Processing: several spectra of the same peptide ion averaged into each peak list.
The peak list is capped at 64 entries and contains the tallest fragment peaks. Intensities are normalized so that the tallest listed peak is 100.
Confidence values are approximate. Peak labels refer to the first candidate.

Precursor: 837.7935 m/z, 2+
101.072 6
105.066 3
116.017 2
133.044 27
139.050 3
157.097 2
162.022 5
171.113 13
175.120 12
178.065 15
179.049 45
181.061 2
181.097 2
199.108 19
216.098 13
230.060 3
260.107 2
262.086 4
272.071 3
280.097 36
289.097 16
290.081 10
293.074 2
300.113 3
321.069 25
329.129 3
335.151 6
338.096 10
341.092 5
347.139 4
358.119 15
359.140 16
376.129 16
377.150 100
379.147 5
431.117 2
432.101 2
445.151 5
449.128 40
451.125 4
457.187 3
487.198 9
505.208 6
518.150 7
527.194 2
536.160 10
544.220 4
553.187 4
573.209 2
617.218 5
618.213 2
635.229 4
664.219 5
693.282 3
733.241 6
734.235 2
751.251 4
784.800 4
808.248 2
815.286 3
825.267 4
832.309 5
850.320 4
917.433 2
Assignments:
y1: 179.049
y2: 280.097
y3: 377.150
y4: 505.208
y6: 825.267
b2: 216.098
b3: 376.129
b4: 536.160
b5: 664.219
b6: 751.251
b7: 850.320
y2-H2O: 262.086
y3-H2O: 359.140
y4-H2O: 487.198
y6-NH3: 808.248
b3-H2O: 358.119
b4-H2O: 518.150
b6-H2O: 733.241
b7-H2O: 832.309
int(PT-CO): 171.113
int(PT-H2O): 181.097
int(PT): 199.108
int(VC[Carbamidomethyl]): 260.107
int(QC[Carbamidomethyl]): 289.097
int(C[Carbamidomethyl]C[Carbamidomethyl]-CO): 293.074
int(C[Carbamidomethyl]C[Carbamidomethyl]): 321.069
int(SVC[Carbamidomethyl]-H2O): 329.129
int(SVC[Carbamidomethyl]): 347.139
int(QC[Carbamidomethyl]C[Carbamidomethyl]): 449.128
imm Q: 101.072
imm C(cam): 133.044
b6-H2O M+1: 734.235
ID: SQC[Carbamidomethyl]C[Carbamidomethyl]QSVC[Carbamidomethyl]C[Carbamidomethyl]QPTC[Carbamidomethyl] (confidence 0.99)
Elemental formula: C60H99N21O25S5
Intensity explained: 77%
Species: Homo sapiens

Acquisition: The biological material was derived from Homo sapiens. Fragmentation by HCD.